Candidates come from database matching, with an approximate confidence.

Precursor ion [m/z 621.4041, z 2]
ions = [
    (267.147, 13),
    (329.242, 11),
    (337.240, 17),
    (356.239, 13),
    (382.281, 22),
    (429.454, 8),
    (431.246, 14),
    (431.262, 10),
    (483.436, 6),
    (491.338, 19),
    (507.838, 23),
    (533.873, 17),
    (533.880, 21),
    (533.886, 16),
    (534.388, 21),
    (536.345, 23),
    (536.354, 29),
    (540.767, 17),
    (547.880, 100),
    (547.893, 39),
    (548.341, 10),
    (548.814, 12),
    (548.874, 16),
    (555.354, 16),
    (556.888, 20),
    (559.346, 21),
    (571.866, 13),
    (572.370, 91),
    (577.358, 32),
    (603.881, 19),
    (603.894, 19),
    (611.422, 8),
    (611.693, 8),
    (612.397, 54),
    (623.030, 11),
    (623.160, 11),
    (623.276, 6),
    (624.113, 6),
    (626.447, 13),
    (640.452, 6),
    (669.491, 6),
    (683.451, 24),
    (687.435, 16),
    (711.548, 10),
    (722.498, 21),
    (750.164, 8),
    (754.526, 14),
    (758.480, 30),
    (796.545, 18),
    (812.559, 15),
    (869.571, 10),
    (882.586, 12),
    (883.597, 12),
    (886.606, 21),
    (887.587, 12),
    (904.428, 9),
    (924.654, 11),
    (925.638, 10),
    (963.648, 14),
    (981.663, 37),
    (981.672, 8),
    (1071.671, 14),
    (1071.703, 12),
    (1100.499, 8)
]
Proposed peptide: VAGKKAKKGILE (firm, 99%)
Mods: none | Theoretical neutral mass: 1240.7867 Da | Error: +5.6 ppm | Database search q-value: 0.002 | Measured neutral mass: 1240.794 Da | Order not shown by the fragments: G9-I10
Ions assigned:
b11++ 547.880
parent-H2O++ 612.397
b10+ 981.663
y7+ 758.480
b7+ 683.451
y9++ 507.838
y10++ 536.345
y5+ 559.346
b10++ 491.338
b6+ 555.354
y6+ 687.435
y4+ 431.246
b10-H2O+ 963.648
y11++ 571.866
y10+ 1071.703

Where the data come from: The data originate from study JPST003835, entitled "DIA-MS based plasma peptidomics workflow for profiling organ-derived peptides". The sample analysed here came from Mus musculus. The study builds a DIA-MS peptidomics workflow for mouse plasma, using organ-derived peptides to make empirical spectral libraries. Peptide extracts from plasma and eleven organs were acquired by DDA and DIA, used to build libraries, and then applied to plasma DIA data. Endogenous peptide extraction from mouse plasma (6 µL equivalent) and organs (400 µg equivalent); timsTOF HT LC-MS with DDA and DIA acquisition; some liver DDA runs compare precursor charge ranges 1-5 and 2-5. The sample: material: liver; extract: endogenous peptide extract. Prep note: protease digestion skipped. The data come from timsTOF HT.